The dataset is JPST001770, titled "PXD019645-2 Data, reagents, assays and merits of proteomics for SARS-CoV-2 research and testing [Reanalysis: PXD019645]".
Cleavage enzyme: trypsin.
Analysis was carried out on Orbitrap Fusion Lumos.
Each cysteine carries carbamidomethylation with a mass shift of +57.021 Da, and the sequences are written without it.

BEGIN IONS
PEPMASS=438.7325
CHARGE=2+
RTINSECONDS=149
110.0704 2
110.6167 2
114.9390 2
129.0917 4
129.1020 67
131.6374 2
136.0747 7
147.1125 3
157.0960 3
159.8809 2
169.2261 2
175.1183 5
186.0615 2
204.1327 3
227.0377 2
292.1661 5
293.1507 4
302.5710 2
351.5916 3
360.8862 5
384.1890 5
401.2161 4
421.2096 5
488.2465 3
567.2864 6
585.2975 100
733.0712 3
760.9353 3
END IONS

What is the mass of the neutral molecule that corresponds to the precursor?
875.450 Da, found by subtracting 1.00728 from the m/z and multiplying the difference by 2.

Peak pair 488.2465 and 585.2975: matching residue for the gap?
The spacing comes out at 97.0510. That corresponds to proline (P), residue mass 97.0528.

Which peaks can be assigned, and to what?
immonium Y = 136.0747; y1 = 175.1183; b2 = 292.1661; y5(2+) = 293.1507; y3-NH3 = 384.1890; y3 = 401.2161; y4 = 488.2465; y5-H2O = 567.2864; y5 = 585.2975

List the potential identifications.
YKPSPER (0.90)

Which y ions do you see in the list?
y1, y3, y4 and y5.